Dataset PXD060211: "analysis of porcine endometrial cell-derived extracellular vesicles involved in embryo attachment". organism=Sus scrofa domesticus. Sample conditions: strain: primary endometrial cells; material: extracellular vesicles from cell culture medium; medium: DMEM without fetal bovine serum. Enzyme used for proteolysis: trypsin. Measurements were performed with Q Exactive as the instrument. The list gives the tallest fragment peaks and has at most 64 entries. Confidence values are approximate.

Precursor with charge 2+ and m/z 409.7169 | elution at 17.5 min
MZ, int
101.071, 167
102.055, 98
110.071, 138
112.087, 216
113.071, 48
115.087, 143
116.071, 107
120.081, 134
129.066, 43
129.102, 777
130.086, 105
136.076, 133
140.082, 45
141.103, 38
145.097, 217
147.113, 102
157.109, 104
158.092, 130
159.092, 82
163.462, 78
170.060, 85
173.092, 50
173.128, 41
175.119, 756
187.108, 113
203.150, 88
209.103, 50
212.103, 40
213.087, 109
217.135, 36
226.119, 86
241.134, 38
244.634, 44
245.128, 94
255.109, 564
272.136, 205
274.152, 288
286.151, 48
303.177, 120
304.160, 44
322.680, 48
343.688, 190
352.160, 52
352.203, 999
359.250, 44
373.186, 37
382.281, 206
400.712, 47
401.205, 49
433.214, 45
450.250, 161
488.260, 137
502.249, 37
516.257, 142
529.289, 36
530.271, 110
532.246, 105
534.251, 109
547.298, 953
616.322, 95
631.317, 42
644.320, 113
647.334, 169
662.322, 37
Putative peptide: RDPAFGR
Confidence: 0.75
Lower-ranked matches: RDPFAGR (0.20)
Two adjacent residues could be the other way round.
Matched peaks (first sequence): {"y1": 175.119, "y4": 450.250, "y5": 547.298, "y5++": 274.152, "y6": 662.322, "b2": 272.136, "b6": 644.320, "y1-H2O": 157.109, "y1-NH3": 158.092, "y4-NH3": 433.214, "y5-NH3": 530.271, "b2-NH3": 255.109, "b3-NH3": 352.160, "b4-NH3++": 212.103, "a6": 616.322, "p-H2O++": 400.712, "p-NH3++": 401.205, "internal PAFG": 373.186, "Imm-R-NH3": 112.087, "Imm-F": 120.081}